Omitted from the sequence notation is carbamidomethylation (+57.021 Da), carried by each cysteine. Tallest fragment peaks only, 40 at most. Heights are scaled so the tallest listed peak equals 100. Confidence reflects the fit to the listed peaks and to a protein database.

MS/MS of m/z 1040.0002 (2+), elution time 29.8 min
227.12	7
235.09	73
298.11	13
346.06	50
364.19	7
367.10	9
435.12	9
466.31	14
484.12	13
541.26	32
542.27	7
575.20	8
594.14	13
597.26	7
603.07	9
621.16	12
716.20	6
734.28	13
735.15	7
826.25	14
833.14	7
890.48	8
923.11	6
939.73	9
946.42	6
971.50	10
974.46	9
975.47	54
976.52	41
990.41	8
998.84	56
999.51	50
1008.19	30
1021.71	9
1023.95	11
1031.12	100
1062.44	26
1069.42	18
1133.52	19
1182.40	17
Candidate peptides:
#1 HPEASVIVLAGDM[+15.9949]SDQHTR (confidence 99%)
Molecular formula: C86H139N27O31S | Precursor error: +0.4 ppm | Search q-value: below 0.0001 | Species: Bacillus subtilis | Neutral mass: 2077.986 Da | Order taken from the database: S5-V6, V8-L9, G11-D12, M13-D15, Q16-R19
Labelled peaks:
| m/z | ion |
|---|---|
| 235.09 | b2 |
| 346.06 | b3-H2O |
| 364.19 | b3 |
| 435.12 | b4 |
| 541.26 | y4 |
| 542.27 | y4 isotope |
| 603.07 | b6-H2O |
| 621.16 | b6 |
| 716.20 | b7-H2O |
| 734.28 | b7 |
| 735.15 | b7 isotope |
| 890.48 | y7 |
| 923.11 | y17 2+ |
| 946.42 | b9 |
| 971.50 | y18 2+ |
| 999.51 | b10-H2O |
| 1031.12 | p-H2O 2+ |
| 1062.44 | y9 |
| 1133.52 | y10 |

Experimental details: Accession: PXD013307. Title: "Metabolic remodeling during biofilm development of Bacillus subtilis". Species: Bacillus subtilis subsp. subtilis NCIB 3610 = ATCC 6051 = DSM 10. The sample: strain: NCIB 3610; material: pellicle biofilm cells; time: 28 h. The proteins underwent trypsin digestion. Precursors were fragmented using HCD. MS2 resolution: low (0.5 m/z tolerance).